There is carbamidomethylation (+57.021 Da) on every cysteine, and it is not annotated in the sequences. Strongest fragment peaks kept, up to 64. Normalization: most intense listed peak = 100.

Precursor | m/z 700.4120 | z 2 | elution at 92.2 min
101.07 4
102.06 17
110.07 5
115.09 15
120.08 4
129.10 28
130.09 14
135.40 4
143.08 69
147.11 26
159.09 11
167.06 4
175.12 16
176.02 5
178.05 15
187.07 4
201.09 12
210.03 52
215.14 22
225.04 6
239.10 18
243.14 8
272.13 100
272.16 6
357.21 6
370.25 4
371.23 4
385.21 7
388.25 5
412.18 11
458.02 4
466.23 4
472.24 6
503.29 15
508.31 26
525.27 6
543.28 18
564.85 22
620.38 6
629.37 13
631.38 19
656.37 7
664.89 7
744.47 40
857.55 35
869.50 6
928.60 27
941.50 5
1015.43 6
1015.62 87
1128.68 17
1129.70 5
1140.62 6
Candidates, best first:
#1 AAEISAILKDQIK | 0.99
Mods: none
Formula: C62H110N16O20
Mass error: +0.9 ppm
Matched intensity: 79%
Cleavages seen: 12 of 12
Stretches of unproven order: none
Labelled peaks: Q immonium = 101.07, E immonium = 102.06, a2 = 115.09, y1-18 = 129.10, y1-17 = 130.09, b2 = 143.08, y1 = 147.11, AE internal = 201.09, EI-28 internal = 215.14, EI internal = 243.14, b3 = 272.13, a4 = 357.21, y3-18 = 370.25, y3-17 = 371.23, b4 = 385.21, y3 = 388.25, b5 = 472.24, y4 = 503.29, y9^2 = 508.31, b6-18 = 525.27, b6 = 543.28, y10^2 = 564.85, y11-18^2 = 620.38, y11^2 = 629.37, y5 = 631.38, b7 = 656.37, y12^2 = 664.89, y6 = 744.47, y7 = 857.55, y8 = 928.60, y9 = 1015.62, y10 = 1128.68, b11 = 1140.62

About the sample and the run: For digestion, trypsin was used. MS/MS acquired on Q Exactive.